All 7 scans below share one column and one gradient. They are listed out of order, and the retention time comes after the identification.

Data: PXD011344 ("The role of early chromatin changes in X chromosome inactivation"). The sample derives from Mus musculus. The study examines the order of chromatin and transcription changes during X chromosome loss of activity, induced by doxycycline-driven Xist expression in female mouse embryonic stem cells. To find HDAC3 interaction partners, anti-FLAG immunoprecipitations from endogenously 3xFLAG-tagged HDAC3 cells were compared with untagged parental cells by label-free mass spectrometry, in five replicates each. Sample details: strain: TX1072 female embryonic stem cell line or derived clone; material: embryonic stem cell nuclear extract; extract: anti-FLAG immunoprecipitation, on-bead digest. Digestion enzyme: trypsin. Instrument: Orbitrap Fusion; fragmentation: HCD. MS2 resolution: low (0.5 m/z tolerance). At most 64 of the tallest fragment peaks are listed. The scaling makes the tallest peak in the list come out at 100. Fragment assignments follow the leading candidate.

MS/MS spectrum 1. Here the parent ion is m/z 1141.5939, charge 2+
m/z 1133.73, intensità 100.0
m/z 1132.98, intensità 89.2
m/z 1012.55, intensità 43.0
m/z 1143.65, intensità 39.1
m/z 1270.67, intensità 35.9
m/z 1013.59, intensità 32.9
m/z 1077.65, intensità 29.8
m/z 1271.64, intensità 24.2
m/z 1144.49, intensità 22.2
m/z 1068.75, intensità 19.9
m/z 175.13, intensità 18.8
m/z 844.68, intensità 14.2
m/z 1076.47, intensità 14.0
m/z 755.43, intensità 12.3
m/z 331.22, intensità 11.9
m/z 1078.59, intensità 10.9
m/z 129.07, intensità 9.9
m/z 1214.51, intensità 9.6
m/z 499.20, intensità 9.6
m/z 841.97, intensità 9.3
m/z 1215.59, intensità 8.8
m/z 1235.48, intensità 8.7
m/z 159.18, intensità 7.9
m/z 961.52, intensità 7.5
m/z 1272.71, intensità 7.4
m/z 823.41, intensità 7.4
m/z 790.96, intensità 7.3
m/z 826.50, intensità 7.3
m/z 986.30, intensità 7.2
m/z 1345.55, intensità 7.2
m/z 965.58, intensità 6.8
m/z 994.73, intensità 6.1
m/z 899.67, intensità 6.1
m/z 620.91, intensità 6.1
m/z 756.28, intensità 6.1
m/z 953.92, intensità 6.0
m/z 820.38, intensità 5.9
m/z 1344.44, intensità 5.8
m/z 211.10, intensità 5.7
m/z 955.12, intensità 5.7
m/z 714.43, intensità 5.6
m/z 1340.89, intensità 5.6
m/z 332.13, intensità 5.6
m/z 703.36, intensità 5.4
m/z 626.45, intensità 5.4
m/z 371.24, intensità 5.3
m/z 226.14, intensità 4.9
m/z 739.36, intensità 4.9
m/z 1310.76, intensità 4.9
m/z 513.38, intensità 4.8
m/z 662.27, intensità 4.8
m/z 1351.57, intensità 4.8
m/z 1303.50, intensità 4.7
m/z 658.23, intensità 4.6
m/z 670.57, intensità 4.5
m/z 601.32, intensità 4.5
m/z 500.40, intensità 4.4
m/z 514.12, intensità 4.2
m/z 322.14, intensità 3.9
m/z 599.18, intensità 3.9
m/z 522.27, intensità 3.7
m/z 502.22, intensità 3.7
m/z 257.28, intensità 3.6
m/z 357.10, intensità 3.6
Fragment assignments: 129.07 -> a1, 175.13 -> y1, 322.14 -> y2, 513.38 -> b4, 626.45 -> b5, 662.27 -> y5-NH3, 755.43 -> b6, 756.28 -> b6 M+1, 826.50 -> b7, 1012.55 -> y8, 1013.59 -> y8 M+1, 1068.75 -> b9, 1132.98 -> prec-H2O^2+, 1214.51 -> y10, 1215.59 -> y10 M+1, 1270.67 -> b11, 1271.64 -> b11 M+1
First choice: RVKEIEAIESDSFVQQTFR, probability 99%
tR = 49.8 min

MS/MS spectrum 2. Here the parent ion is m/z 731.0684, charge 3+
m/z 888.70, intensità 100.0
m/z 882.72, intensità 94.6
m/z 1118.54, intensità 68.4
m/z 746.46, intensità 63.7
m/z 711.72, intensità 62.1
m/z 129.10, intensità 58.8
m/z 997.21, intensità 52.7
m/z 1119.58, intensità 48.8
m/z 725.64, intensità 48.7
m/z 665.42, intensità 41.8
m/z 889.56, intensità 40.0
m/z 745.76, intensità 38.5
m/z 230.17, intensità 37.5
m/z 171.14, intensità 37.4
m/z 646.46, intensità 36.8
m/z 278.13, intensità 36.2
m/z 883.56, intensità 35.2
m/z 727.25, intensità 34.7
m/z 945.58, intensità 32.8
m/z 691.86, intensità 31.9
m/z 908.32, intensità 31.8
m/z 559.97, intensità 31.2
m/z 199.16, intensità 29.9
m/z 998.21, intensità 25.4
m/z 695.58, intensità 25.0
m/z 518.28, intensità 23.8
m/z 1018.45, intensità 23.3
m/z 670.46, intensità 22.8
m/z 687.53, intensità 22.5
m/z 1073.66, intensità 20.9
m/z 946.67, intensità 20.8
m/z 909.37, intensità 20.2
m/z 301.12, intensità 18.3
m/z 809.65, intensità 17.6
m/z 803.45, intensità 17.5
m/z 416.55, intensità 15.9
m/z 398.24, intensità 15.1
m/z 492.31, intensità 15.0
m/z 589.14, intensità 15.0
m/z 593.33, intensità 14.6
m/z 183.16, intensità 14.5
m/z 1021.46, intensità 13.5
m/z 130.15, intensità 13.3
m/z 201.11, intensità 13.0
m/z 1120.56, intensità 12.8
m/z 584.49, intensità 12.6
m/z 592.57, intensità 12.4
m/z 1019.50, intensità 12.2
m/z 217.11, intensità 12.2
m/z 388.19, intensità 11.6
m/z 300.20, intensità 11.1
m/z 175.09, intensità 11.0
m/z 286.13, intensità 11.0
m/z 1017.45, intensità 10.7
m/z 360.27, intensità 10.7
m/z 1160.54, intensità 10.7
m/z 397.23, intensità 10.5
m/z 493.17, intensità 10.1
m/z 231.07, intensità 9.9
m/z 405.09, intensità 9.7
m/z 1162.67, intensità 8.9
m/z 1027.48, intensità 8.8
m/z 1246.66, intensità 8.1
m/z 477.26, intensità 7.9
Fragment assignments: 171.14 -> a2, 175.09 -> y1, 199.16 -> b2, 278.13 -> y2, 300.20 -> b3, 360.27 -> b7^2+, 416.55 -> y11^3+ or b8^2+, 492.31 -> y4, 559.97 -> y10^2+, 882.72 -> y16^2+, 908.32 -> y8, 909.37 -> y8 M+1, 945.58 -> b9, 997.21 -> y18^2+, 1021.46 -> y9, 1073.66 -> b10, 1118.54 -> y10, 1119.58 -> y10 M+1, 1246.66 -> y11
First choice: VVTKPGHIIKPITAEDVDCR, probability 99%
tR = 19.1 min

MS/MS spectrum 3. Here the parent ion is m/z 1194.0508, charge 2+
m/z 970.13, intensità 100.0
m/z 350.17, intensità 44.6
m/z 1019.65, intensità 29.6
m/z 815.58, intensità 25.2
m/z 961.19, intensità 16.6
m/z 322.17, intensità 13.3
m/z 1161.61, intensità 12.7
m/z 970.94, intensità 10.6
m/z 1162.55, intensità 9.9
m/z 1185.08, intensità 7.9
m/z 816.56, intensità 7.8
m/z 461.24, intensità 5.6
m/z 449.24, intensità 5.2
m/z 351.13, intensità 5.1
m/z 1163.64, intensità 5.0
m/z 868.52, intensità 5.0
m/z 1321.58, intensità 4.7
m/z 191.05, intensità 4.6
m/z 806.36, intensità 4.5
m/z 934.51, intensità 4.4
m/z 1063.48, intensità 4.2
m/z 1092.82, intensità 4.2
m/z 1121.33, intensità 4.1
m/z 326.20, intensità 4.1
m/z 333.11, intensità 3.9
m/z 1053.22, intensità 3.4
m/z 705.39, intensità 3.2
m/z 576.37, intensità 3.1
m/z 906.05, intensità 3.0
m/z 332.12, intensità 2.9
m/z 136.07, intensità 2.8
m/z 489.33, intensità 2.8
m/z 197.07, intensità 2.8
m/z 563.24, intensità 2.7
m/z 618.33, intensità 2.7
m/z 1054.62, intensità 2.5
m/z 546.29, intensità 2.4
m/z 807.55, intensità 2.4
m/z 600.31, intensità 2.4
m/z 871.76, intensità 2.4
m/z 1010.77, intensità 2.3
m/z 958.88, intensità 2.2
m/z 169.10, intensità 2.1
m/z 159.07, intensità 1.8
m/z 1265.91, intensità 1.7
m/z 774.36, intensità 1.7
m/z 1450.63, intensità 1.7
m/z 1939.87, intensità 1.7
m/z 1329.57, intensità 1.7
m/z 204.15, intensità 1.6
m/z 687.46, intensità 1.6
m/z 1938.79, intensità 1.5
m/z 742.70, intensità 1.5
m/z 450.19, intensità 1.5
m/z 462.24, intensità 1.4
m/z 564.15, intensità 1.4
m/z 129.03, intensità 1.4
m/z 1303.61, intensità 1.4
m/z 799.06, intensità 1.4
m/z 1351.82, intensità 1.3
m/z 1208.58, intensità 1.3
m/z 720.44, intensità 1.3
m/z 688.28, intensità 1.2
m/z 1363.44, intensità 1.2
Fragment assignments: 129.03 -> y1-H2O, 159.07 -> Imm-W, 204.15 -> y2, 322.17 -> a2, 332.12 -> b2-H2O, 333.11 -> y3, 350.17 -> b2, 351.13 -> b2 M+1, 449.24 -> b3, 450.19 -> b3 M+1, 461.24 -> y4, 462.24 -> y4 M+1, 546.29 -> b4, 576.37 -> y5, 705.39 -> y6, 774.36 -> b6, 806.36 -> y7, 871.76 -> y14^2+, 934.51 -> y8, 961.19 -> y16-H2O^2+, 970.13 -> y16^2+, 1019.65 -> y17^2+, 1063.48 -> y9, 1185.08 -> prec-H2O^2+, 1303.61 -> y11-H2O, 1321.58 -> y11
First choice: YWVPVEYEEEEKTEDKEGK, probability 99%
tR = 36.6 min

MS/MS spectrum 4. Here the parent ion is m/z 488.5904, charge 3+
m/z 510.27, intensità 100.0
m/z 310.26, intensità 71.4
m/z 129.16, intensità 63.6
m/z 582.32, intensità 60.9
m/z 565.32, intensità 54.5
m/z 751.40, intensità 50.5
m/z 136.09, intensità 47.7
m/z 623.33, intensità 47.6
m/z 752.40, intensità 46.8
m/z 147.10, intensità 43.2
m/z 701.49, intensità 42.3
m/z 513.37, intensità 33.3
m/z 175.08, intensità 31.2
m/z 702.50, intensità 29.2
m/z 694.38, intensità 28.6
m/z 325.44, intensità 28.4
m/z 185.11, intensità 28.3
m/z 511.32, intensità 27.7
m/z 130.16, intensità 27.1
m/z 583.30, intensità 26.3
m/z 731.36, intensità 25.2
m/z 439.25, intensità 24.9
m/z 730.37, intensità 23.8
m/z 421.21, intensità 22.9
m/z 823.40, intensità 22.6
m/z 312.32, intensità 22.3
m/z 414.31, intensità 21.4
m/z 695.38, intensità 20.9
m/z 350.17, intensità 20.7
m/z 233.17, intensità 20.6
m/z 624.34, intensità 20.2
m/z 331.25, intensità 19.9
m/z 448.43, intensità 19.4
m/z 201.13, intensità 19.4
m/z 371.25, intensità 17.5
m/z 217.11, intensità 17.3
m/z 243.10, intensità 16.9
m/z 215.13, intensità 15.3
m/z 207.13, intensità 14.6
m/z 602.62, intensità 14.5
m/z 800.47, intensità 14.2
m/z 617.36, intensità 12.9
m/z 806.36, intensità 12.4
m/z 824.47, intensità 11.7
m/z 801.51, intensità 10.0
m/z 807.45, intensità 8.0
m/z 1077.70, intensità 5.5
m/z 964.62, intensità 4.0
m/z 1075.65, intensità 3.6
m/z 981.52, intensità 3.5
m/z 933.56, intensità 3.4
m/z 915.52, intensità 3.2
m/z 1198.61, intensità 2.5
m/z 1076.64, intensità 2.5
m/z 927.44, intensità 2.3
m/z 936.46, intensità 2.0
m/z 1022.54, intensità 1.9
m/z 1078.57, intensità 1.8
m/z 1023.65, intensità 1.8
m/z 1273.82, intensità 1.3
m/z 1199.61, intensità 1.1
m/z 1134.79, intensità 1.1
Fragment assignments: 129.16 -> y1-H2O, 136.09 -> Imm-Y, 147.10 -> y1, 233.17 -> a2, 243.10 -> b2-H2O, 310.26 -> y2, 312.32 -> y5^2+, 371.25 -> b3-H2O, 421.21 -> b8^2+ or y3-H2O, 439.25 -> y3, 510.27 -> y4, 511.32 -> y4 M+1, 513.37 -> b10^2+, 582.32 -> b5-H2O, 602.62 -> y11^2+, 623.33 -> y5, 624.34 -> y5 M+1, 694.38 -> y6, 751.40 -> y7, 823.40 -> b8-H2O, 824.47 -> b8-H2O M+1, 936.46 -> b9-H2O, 1075.65 -> y10, 1076.64 -> y10 M+1
First choice: EMKPNLGAIAEYK, probability 99%
tR = 38.1 min

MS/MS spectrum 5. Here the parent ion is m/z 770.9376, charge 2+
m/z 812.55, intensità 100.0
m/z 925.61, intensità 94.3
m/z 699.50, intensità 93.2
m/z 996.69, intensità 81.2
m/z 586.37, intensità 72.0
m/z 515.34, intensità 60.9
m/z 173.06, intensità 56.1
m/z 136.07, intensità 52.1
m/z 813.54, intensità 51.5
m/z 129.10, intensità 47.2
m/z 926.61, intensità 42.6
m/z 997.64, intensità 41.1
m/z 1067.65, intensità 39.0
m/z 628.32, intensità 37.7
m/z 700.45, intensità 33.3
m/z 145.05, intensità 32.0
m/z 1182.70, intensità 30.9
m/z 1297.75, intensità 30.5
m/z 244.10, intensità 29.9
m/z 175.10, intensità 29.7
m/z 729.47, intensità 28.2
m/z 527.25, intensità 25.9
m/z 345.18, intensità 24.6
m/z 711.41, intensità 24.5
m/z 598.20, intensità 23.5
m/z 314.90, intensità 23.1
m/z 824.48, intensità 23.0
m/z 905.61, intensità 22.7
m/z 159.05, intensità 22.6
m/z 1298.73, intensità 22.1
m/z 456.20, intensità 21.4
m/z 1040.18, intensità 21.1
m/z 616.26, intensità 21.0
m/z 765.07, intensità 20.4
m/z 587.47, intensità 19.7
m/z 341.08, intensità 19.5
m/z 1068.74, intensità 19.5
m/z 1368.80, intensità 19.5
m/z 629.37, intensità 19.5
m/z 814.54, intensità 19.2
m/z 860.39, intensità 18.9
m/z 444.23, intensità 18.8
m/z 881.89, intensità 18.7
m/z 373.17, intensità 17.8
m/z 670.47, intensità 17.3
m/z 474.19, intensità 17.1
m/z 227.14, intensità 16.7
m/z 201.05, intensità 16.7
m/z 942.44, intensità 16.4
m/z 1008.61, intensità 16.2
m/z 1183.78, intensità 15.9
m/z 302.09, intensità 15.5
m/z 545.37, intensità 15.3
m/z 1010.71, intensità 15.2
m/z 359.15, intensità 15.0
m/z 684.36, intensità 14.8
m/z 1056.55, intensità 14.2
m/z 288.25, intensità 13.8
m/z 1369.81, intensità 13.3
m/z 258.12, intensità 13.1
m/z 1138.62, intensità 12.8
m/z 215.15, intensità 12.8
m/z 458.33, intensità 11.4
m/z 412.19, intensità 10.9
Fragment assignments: 145.05 -> a2, 173.06 -> b2, 175.10 -> y1, 227.14 -> b3-NH3, 244.10 -> b3, 288.25 -> y2, 341.08 -> b4-H2O, 345.18 -> y3, 359.15 -> b4, 456.20 -> b5-H2O, 458.33 -> y4, 474.19 -> b5, 515.34 -> y5, 527.25 -> b6-H2O, 586.37 -> y6, 587.47 -> y6 M+1, 598.20 -> b7-H2O, 616.26 -> b7, 699.50 -> y7, 700.45 -> y7 M+1, 711.41 -> b8-H2O or y15-H2O^2+, 729.47 -> b8, 812.55 -> y8, 813.54 -> y8 M+1, 824.48 -> b9-H2O, 925.61 -> y9, 926.61 -> y9 M+1, 996.69 -> y10, 997.64 -> y10 M+1, 1008.61 -> b11-H2O, 1067.65 -> y11, 1068.74 -> y11 M+1, 1182.70 -> y12, 1183.78 -> y12 M+1, 1297.75 -> y13, 1298.73 -> y13 M+1, 1368.80 -> y14, 1369.81 -> y14 M+1
First choice: TAADDAALLLAGLGLR, probability 99%
tR = 109.2 min

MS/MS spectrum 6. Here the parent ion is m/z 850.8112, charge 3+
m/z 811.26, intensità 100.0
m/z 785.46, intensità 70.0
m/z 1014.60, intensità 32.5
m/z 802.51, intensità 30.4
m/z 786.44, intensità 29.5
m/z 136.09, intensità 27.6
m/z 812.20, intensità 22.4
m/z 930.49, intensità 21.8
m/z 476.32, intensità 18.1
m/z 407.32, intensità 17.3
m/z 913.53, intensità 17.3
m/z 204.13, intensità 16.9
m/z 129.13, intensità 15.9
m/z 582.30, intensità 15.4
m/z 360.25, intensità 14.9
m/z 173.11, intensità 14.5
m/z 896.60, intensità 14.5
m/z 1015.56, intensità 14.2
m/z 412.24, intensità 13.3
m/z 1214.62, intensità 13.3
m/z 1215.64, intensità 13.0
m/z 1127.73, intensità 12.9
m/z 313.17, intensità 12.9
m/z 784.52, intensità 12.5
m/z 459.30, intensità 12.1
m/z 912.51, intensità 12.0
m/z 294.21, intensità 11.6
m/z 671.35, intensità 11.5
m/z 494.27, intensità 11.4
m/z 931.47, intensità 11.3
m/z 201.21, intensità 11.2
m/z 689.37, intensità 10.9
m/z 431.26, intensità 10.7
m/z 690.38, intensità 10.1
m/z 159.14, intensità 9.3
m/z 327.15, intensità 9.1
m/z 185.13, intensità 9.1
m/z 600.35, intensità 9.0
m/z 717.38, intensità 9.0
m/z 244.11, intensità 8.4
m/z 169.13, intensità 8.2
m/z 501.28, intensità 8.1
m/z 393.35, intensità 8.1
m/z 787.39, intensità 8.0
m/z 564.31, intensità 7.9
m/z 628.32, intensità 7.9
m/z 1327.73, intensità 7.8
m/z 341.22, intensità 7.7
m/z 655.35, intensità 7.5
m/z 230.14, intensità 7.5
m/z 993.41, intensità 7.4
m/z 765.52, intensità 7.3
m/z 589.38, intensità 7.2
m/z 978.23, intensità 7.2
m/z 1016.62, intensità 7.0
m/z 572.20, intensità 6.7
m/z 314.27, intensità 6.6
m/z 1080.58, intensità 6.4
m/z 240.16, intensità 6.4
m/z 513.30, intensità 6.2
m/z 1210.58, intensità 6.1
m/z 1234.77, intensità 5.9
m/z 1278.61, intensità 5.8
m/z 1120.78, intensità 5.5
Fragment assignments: 129.13 -> y1-H2O, 173.11 -> b2, 204.13 -> y2, 230.14 -> y5^2+, 244.11 -> b3, 294.21 -> y6^2+, 313.17 -> b4-H2O, 360.25 -> y4, 393.35 -> y8^2+, 412.24 -> b5-H2O, 459.30 -> y5, 513.30 -> b6-H2O, 564.31 -> y11^2+, 600.35 -> b7-H2O, 655.35 -> y13-H2O^2+, 671.35 -> b8-H2O or y7-NH3, 689.37 -> b8, 784.52 -> b9-H2O, 785.46 -> y8, 786.44 -> y8 M+1, 802.51 -> b9, 811.26 -> y16^2+, 896.60 -> y9-NH3, 912.51 -> b10-H2O, 913.53 -> y9, 930.49 -> b10, 1014.60 -> y10, 1015.56 -> y10 M+1, 1127.73 -> y11, 1214.62 -> y12, 1327.73 -> y13
First choice: TAASVTSALQPPVISLTQPTQVGVGK, probability 99%
tR = 83.4 min

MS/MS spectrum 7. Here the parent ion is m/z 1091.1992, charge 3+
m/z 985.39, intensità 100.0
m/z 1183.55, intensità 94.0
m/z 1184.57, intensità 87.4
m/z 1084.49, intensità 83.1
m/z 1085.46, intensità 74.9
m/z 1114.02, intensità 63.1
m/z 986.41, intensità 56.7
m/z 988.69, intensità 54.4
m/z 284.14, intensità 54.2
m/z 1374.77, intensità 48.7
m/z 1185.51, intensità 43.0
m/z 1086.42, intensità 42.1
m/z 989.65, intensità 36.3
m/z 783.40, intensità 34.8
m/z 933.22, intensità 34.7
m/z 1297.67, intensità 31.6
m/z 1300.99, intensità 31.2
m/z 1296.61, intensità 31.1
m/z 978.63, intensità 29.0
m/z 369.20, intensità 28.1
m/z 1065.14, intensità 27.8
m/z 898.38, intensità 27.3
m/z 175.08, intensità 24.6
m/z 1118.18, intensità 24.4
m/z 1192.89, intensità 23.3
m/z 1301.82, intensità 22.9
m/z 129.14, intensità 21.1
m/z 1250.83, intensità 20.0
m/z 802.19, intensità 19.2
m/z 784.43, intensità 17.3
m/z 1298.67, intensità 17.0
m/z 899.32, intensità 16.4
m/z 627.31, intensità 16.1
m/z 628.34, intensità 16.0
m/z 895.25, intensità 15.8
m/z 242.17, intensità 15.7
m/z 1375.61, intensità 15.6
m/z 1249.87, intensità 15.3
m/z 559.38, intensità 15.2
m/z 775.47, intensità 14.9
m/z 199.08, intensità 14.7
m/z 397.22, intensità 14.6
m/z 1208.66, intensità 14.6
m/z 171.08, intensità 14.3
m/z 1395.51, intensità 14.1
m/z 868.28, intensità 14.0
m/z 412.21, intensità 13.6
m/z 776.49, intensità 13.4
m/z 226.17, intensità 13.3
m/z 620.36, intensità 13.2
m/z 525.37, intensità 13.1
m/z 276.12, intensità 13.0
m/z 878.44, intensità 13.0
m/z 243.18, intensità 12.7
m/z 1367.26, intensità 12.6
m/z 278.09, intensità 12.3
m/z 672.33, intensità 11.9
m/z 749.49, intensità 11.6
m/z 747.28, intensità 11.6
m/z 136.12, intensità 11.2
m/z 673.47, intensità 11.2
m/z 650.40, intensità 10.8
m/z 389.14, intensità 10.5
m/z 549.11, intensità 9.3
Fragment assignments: 136.12 -> Imm-Y, 171.08 -> b2, 175.08 -> y1, 284.14 -> b3, 397.22 -> b4, 525.37 -> b5, 549.11 -> y4, 620.36 -> y5, 672.33 -> b6, 775.47 -> b7, 783.40 -> y6, 784.43 -> y6 M+1, 898.38 -> y7, 899.32 -> y7 M+1, 985.39 -> y8, 986.41 -> y8 M+1, 988.69 -> b18^2+, 1065.14 -> y18^2+, 1084.49 -> y9, 1183.55 -> y10, 1184.57 -> y10 M+1, 1192.89 -> y21^2+, 1296.61 -> y11, 1297.67 -> y11 M+1, 1300.99 -> y23^2+
First choice: IGLIQFCLSAPKTDMDNQIVVSDYAQMDR, probability 99%
tR = 99.0 min